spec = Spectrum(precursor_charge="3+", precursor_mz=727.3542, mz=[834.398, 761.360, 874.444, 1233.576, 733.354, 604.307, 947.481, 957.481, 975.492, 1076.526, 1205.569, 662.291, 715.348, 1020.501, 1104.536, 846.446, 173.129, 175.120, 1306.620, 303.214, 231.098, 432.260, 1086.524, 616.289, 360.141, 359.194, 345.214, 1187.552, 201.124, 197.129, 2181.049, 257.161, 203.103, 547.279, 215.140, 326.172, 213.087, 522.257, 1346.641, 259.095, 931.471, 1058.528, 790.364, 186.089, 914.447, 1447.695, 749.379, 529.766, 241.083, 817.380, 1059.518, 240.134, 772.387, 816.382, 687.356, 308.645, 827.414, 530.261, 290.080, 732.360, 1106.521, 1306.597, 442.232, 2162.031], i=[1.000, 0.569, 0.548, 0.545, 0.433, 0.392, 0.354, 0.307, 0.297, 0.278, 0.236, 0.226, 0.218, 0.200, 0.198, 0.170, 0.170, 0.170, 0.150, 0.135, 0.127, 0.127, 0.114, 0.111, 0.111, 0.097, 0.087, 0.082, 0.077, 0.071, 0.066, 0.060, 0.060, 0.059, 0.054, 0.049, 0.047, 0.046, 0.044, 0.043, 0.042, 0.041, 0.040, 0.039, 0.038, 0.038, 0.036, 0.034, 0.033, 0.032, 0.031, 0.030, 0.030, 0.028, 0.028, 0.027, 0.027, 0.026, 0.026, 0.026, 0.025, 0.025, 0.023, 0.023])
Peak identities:
175.120  y1
303.214  y2
432.260  y3
547.279  y4
604.307  y5
733.354  y6
834.398  y7
947.481  y8
1076.526  y9
1205.569  y10
1306.620  y11
662.291  b5
761.360  b6
874.444  b7
975.492  b8
1104.536  b9
1233.576  b10
530.261  y4-17
816.382  y7-18
529.766  y9-18(2+)
1187.552  y10-18
957.481  b8-18
1086.524  b9-18
846.446  a7
197.129  internal IT-18
203.103  internal TE-28
213.087  internal TE-18
215.140  internal IT
231.098  internal TE
241.083  internal EE-18
259.095  internal EE
360.141  internal TEE
442.232  internal NS(+27.99)VI
Possible sequences:
  RFENS(+27.99)VITEEITEGDEKR | possible, 55%
  (+27.99)-RFENSVITEEITEGDEKR | unlikely, 25%
  other | unlikely, 20%
Precursor neutral mass: 2179.041 Da

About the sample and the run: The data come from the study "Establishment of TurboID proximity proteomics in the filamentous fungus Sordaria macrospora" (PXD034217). The sample comes from Sordaria macrospora. Sample conditions: material: mycelium; medium: Sordaria Westergaard's medium with 50 nM biotin and 40 mg/L arginine; time: 4 days growth; treatment: biotin boost 10 µM, 30 min; extract: biotin affinity purification (Strep-Tactin). Enzyme used for proteolysis: trypsin. The spectra were recorded on Q Exactive HF. Multiply charged fragments may be listed at their singly charged m/z, since the data were charge-deconvoluted.